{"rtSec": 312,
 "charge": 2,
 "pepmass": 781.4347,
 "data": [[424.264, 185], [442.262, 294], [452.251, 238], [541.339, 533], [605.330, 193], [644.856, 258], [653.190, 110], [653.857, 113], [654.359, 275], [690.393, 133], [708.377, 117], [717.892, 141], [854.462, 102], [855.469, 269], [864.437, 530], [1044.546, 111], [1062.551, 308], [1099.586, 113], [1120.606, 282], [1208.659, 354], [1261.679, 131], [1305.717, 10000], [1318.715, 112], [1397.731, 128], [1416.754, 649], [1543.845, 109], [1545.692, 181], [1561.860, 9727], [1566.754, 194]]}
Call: AGKPPGAEPPSAAAKGR (prob. 60%)
Precursor neutral mass: 1560.855 Da
Fragment annotation:
- y13, 1208.659
- y14, 1305.717
- b8, 708.377
- y15-17, 1416.754

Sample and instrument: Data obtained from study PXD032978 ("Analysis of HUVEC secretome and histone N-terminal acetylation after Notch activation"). Organism(s): Homo sapiens. Conditions of this sample: strain: HUVEC; method: timsTOF Pro DDA-PASEF positive mode, C18 nanoLC. Protein digestion was performed with trypsin.